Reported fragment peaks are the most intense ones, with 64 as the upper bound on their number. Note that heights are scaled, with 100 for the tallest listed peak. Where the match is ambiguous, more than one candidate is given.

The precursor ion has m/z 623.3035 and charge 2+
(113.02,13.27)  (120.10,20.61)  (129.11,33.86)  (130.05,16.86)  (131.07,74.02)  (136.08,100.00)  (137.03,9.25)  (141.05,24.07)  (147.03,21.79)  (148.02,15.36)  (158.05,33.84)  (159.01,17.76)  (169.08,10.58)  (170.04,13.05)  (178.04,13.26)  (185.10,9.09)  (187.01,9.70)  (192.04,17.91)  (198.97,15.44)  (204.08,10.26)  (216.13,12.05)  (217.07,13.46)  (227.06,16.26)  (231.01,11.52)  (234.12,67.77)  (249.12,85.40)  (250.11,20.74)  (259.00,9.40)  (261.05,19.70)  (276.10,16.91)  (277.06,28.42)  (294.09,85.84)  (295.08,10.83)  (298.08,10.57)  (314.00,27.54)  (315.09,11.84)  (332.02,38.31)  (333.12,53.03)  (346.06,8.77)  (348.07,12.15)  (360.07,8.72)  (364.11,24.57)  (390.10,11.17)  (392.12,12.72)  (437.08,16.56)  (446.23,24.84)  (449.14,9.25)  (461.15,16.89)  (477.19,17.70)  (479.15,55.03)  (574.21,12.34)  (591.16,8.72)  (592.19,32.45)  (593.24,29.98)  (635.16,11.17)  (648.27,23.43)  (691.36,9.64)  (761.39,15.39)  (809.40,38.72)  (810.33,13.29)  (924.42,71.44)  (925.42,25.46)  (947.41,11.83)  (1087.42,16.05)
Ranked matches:
#1 (+57.02)-TYDSEFLVSK: 85%
#2 something else: 15%
Modified residues: carbamidomethylation on the N-terminus
Formula: C56H84N12O20
Intensity explained: 45%
Cleavages seen: 7 of 9
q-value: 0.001
Annotated peaks:
ion	m/z
y1 +K	147.03
y2 +S	234.12
y3 +V	333.12
y4 +L	446.23
y7 +SEF	809.40
y8 +D	924.42
y9 +Y	1087.42
b1 +(+57.02)-T	159.01
b3 +YD	437.08
y1-H2O	129.11
y2-NH3	217.07
b5-H2O	635.16
a1	131.07
a2	294.09
imm. F	120.10
imm. Y	136.08
y7 isotope	810.33
y8 isotope	925.42

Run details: Proteolysis: trypsin. Precursor fragmentation: HCD. Fragment masses are of low resolution, good to about 0.5 m/z.